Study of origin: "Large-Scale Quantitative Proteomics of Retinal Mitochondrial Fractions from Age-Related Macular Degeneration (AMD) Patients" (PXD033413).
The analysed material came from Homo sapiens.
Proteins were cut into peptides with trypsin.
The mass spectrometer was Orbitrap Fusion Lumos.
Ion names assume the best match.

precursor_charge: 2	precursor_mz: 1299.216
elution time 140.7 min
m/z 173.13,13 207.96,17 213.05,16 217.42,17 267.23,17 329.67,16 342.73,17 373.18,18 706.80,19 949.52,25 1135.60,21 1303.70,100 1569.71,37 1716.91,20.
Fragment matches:
y12 1303.70
y8 949.52
y10 1135.60
First choice: IIDLGLNNLNTLPASVFNNQVSLK (60%) / something unlisted (40%)